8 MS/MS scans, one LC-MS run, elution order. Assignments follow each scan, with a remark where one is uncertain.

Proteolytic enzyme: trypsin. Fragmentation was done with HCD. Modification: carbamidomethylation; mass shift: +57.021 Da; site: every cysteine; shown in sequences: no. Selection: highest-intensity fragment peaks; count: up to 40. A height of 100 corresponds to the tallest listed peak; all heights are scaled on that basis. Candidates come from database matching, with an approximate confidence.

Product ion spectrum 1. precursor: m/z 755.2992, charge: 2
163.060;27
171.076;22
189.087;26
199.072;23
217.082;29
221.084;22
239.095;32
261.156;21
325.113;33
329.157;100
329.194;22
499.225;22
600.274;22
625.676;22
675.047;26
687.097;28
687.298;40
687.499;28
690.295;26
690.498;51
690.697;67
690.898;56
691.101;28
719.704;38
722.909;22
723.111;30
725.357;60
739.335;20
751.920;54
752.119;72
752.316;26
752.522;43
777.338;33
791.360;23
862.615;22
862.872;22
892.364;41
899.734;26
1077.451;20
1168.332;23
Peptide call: DTSENADGQSDENK
Assignment confidence: fairly confident
Also possible: none
Molecular formula: C56H88N18O31
Bonds covered: 5 of 13
Peak labels:
| m/z | ion |
|---|---|
| 261.156 | y2 |
| 777.338 | y7 |
| 892.364 | y8 |
| 1077.451 | y10 |
| 217.082 | b2 |
| 199.072 | b2-H2O |
| 189.087 | a2 |

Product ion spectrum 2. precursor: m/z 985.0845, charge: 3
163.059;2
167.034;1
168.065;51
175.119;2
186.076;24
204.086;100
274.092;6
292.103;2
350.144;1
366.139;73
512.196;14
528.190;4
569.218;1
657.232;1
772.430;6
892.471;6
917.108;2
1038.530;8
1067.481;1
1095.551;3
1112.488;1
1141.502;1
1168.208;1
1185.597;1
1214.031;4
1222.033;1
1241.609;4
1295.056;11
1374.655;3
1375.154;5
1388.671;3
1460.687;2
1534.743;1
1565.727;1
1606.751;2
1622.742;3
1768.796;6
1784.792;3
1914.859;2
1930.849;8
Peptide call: unassigned

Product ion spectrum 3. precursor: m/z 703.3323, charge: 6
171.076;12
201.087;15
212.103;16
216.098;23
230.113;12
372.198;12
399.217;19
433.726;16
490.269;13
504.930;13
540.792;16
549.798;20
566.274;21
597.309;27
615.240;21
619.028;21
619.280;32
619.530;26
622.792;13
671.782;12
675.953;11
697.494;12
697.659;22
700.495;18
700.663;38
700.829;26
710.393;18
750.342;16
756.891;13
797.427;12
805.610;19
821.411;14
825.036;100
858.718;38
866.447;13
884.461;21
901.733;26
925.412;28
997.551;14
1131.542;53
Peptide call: NTRPQISSLTQSQAETPSGDM[Oxidation]HQHEGHIPNAVDSCLQK
Assignment confidence: fairly confident
Also possible: none
Molecular formula: C172H276N56O64S2
Bonds covered: 13 of 37
Peak labels:
| m/z | ion |
|---|---|
| 750.342 | y6 |
| 1131.542 | y10 |
| 566.274 | y10^2 |
| 825.036 | y22^3 |
| 858.718 | y23^3 |
| 901.733 | y24^3 |
| 925.412 | y25^3 |
| 216.098 | b2 |
| 372.198 | b3 |
| 597.309 | b5 |
| 710.393 | b6 |
| 797.427 | b7 |
| 399.217 | b7^2 |
| 884.461 | b8 |
| 549.798 | b10^2 |
| 756.891 | b14^2 |
| 821.411 | b15^2 |
| 866.447 | b8-H2O |
| 433.726 | b8-H2O^2 |
| 490.269 | b9-H2O^2 |
| 540.792 | b10-H2O^2 |
| 700.495 | prec-NH3^6 |
| 201.087 | int. AE |
| 212.103 | int. PN |
| 230.113 | int. TQ |
| 700.663 | prec-NH3^6+i |
| 700.829 | prec-NH3^6+2i |

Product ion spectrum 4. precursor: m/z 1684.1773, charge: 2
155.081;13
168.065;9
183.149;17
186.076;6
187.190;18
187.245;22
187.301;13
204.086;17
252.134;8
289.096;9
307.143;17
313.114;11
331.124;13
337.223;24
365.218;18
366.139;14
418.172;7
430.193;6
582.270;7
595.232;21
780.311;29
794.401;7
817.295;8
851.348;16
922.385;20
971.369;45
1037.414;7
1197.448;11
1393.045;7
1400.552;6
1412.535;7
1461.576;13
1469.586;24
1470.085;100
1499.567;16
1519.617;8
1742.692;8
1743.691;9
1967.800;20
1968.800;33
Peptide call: DSQVPGPIGCNCDPQGSVSSQCDAAGQCQCK
Assignment confidence: fairly confident
Also possible: none
Molecular formula: C129H207N43O53S5
Bonds covered: 14 of 30
Peak labels:
| m/z | ion |
|---|---|
| 307.143 | y2 |
| 595.232 | y4 |
| 780.311 | y6 |
| 851.348 | y7 |
| 922.385 | y8 |
| 1037.414 | y9 |
| 1197.448 | y10 |
| 1412.535 | y12 |
| 1499.567 | y13 |
| 1742.692 | y16 |
| 1967.800 | y18 |
| 1469.586 | y27^2 |
| 331.124 | b3 |
| 430.193 | b4 |
| 794.401 | b8 |
| 1400.552 | b13 |
| 418.172 | y3-NH3 |
| 313.114 | b3-H2O |
| 252.134 | int. PGP |
| 365.218 | int. PGPI |
| 582.270 | int. PGPIGC |
| 1743.691 | y16+i |
| 1968.800 | y18+i |

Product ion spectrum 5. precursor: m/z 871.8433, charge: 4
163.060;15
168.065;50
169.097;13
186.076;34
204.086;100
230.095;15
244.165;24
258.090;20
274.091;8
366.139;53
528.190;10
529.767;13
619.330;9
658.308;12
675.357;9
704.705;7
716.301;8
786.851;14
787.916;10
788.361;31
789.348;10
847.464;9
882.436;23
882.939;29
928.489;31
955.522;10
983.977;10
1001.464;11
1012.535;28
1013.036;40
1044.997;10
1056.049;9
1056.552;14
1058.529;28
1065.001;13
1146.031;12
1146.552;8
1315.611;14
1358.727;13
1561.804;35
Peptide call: CSDGYYGDSTAGTSSDCQPCPCPGGSSCAVVPK
Assignment confidence: tentative
Also possible: none
Peak labels:
| m/z | ion |
|---|---|
| 244.165 | y2 |
| 1058.529 | y11 |
| 529.767 | y11^2 |
| 1315.611 | y13 |
| 658.308 | y13^2 |
| 786.851 | y15^2 |

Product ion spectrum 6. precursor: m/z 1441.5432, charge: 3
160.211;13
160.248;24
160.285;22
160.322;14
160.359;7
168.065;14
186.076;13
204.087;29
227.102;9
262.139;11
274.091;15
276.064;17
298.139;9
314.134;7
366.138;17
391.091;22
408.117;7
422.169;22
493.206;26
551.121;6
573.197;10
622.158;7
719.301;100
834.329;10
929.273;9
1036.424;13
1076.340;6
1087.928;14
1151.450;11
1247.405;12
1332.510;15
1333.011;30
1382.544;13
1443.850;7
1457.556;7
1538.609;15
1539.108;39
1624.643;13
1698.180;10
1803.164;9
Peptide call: CDDCASGYFGNPSEVGGSCQPCQCHNNIDTTDPEACDK
Assignment confidence: fairly confident
Also possible: none
Molecular formula: C169H252N52O70S6
Bonds covered: 16 of 37
Peak labels:
| m/z | ion |
|---|---|
| 262.139 | y2 |
| 422.169 | y3 |
| 493.206 | y4 |
| 719.301 | y6 |
| 834.329 | y7 |
| 1036.424 | y9 |
| 1151.450 | y10 |
| 1087.928 | y18^2 |
| 1332.510 | y23^2 |
| 1538.609 | y27^2 |
| 276.064 | b2 |
| 391.091 | b3 |
| 551.121 | b4 |
| 622.158 | b5 |
| 929.273 | b8 |
| 1076.340 | b9 |
| 1247.405 | b11 |
| 227.102 | int. PE |
| 298.139 | int. PEA |
| 314.134 | int. PSE |
| 573.197 | int. PEACD |
| 1333.011 | y23^2+i |
| 1539.108 | y27^2+i |

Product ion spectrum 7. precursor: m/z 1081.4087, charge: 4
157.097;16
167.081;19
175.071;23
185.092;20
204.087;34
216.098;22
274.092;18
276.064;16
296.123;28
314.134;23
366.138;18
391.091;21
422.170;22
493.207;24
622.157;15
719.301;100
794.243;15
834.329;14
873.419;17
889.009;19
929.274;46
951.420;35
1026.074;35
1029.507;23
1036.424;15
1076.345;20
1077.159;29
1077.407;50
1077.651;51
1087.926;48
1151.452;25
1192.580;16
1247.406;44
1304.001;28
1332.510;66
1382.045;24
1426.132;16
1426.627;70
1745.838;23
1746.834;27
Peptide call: CDDCASGYFGNPSEVGGSCQPCQCHNNIDTTDPEACDK
Assignment confidence: fairly confident
Also possible: none
Molecular formula: C169H252N52O70S6
Bonds covered: 16 of 37
Peak labels:
| m/z | ion |
|---|---|
| 422.170 | y3 |
| 493.207 | y4 |
| 719.301 | y6 |
| 834.329 | y7 |
| 1036.424 | y9 |
| 1151.452 | y10 |
| 1087.926 | y18^2 |
| 1304.001 | y22^2 |
| 1332.510 | y23^2 |
| 1382.045 | y24^2 |
| 1026.074 | y27^3 |
| 276.064 | b2 |
| 391.091 | b3 |
| 622.157 | b5 |
| 929.274 | b8 |
| 1076.345 | b9 |
| 1247.406 | b11 |
| 1077.159 | prec-NH3^4 |
| 157.097 | int. VG |
| 167.081 | int. PS-H2O |
| 185.092 | int. PS |
| 216.098 | int. ASG |
| 296.123 | int. PSE-H2O |
| 314.134 | int. PSE |
| 1077.407 | prec-NH3^4+i |
| 1077.651 | prec-NH3^4+2i |

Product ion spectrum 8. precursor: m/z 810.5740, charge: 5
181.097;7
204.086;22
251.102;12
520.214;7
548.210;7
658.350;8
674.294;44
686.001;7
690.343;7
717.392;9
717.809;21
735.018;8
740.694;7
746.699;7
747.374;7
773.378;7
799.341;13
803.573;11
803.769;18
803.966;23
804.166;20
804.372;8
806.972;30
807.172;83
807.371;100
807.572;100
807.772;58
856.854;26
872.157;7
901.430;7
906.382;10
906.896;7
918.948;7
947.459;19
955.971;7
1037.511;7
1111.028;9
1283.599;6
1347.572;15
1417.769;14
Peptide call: QSPDHPTVGAGVLHITENGPTEVDYSPSDM[Oxidation]QDSSLSHK
Assignment confidence: tentative
Also possible: none
Peak labels:
| m/z | ion |
|---|---|
| 658.350 | y6 |
| 773.378 | y7 |
| 901.430 | y8 |
| 1347.572 | y12 |
| 674.294 | y12^2 |
| 717.809 | y13^2 |
| 799.341 | y14^2 |
| 856.854 | y15^2 |
| 906.382 | y16^2 |
| 955.971 | b19^2 |
| 746.699 | b22^3 |
| 548.210 | b5-NH3 |
| 690.343 | b14-NH3^2 |
| 918.948 | b18-NH3^2 |
| 947.459 | b19-NH3^2 |
| 1111.028 | b22-NH3^2 |
| 806.972 | prec-H2O^5 |
| 807.172 | prec-NH3^5 |
| 251.102 | int. YS |
| 807.371 | prec-NH3^5+i |
| 807.572 | prec-NH3^5+2i |
| 807.772 | prec-NH3^5+3i |